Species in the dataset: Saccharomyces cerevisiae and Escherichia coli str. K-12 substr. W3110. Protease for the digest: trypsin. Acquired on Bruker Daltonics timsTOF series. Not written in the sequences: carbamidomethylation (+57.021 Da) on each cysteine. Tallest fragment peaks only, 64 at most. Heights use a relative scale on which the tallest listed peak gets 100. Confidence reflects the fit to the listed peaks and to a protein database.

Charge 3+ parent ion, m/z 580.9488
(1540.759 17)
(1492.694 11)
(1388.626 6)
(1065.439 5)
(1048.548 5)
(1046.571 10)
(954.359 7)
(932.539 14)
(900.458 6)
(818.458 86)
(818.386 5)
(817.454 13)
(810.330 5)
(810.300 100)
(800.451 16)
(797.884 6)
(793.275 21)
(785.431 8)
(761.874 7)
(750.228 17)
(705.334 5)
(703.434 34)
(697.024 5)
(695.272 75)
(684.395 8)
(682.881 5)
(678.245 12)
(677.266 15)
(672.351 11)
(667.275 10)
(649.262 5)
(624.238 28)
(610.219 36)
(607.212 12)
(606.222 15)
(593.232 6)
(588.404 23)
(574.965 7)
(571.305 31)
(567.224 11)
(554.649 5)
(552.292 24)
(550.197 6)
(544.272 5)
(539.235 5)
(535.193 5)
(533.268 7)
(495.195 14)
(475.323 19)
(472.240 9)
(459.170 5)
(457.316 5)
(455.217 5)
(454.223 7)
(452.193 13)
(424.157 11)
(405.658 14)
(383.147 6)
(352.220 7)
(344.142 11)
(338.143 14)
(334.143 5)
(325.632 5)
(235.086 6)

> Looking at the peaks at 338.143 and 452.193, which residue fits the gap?
They sit 114.050 apart, and that matches asparagine (N) (residue mass 114.043).

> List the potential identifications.
AEHNDGADIDDLKVTK
Assignment confidence: high
Next best: -

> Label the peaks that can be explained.
b_3 = 338.143; int DID = 344.142; y_6²⁺ = 352.220; b_8²⁺ = 405.658; int HNDG = 424.157; b_4 = 452.193; y_4-H2O = 457.316; int DIDD = 459.170; int DDLK = 472.240; y_4 = 475.323; b_5 = 567.224; y_5 = 588.404; b_6-H2O = 606.222; b_6-NH3 = 607.212; b_6 = 624.238; a_7 = 667.275; b_7-H2O = 677.266; b_7-NH3 = 678.245; b_7 = 695.272; y_6 = 703.434; y_14-H2O²⁺ = 761.874; b_8-NH3 = 793.275; y_7-H2O = 800.451; b_8 = 810.300; y_7 = 818.458; y_9 = 1046.571; y_14 = 1540.759

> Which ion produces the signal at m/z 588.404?
Peak at m/z 588.404, assigned y_5: the last 5 residues (LKVTK), charge 1+.

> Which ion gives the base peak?
What appears at m/z 810.300 is b_8, namely the first 8 residues (AEHNDGAD), charge 1+.